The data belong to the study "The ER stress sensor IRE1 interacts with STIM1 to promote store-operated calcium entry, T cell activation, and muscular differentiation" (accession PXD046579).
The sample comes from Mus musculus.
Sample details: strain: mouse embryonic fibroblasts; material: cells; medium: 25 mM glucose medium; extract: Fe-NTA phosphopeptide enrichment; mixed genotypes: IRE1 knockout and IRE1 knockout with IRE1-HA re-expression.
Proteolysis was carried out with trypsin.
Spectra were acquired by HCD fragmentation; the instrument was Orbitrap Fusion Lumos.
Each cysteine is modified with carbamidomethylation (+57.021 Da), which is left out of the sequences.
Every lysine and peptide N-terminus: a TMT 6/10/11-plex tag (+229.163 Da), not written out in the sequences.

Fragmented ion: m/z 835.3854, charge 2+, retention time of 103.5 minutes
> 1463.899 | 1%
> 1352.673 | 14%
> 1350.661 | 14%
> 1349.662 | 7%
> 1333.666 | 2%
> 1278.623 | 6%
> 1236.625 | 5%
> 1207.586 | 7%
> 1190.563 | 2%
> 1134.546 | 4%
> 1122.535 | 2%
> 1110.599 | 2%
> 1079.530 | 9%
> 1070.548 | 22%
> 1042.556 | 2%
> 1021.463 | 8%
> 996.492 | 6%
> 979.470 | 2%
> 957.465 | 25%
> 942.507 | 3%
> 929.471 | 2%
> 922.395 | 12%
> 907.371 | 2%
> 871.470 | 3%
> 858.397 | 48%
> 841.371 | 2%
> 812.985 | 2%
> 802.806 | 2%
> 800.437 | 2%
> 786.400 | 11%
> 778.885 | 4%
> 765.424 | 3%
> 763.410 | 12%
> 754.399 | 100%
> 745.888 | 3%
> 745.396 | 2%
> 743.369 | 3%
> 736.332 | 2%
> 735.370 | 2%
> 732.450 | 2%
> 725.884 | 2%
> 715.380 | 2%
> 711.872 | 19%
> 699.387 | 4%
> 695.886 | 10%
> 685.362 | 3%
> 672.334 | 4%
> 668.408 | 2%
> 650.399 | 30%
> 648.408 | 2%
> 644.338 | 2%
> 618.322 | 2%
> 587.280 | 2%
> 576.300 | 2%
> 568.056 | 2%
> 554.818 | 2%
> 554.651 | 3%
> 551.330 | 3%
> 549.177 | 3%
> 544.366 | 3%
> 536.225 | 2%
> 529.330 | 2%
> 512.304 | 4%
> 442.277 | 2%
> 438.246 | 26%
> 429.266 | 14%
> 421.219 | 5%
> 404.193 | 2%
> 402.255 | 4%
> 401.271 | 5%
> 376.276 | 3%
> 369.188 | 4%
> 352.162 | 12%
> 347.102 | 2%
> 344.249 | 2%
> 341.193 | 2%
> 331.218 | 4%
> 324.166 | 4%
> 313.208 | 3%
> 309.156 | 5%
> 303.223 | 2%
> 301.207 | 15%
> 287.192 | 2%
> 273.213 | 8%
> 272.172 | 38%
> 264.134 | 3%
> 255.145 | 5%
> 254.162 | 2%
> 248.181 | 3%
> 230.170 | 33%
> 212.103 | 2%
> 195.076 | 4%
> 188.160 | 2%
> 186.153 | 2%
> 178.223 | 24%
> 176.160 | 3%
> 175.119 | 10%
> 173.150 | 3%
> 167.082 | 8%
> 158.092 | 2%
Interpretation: AQM[+15.9949]CADVLPS[+79.9663]PR
Match probability: 0.99
Alternatives: none close
Modified residues: oxidation on M3 and phosphorylation on S10 | Formula: C63[13C]4H114N18[15N]O24PS2 | Theoretical neutral mass: 1668.7568 Da | Error: -0.3 ppm | Explained intensity: 47% | Bond coverage: 9 of 11 | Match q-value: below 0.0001 | Species: Mus musculus | Residues the ladder does not order: A5-D6, P9-S10
Peak assignments:
858.397	b6-CH4SO
272.172	y2
230.170	whole tag
650.399	y6-H3PO4
438.246	y4-H3PO4
957.465	b7-CH4SO
1070.548	b8-CH4SO
301.207	b1
429.266	b2
922.395	b6
786.400	parent-H3PO4²⁺
175.119	y1
1021.463	b7
273.213	a1
996.492	y9-H3PO4
401.271	a2
255.145	y2-NH3
512.304	b3-CH4SO
672.334	b4-CH4SO
1134.546	b8
743.369	b5-CH4SO
551.330	y5-H3PO4
765.424	y7-H3PO4
158.092	y1-NH3
536.225	y4
576.300	b3
736.332	b4
347.102	internal CAD
341.193	y3-H3PO4
254.162	y2-H2O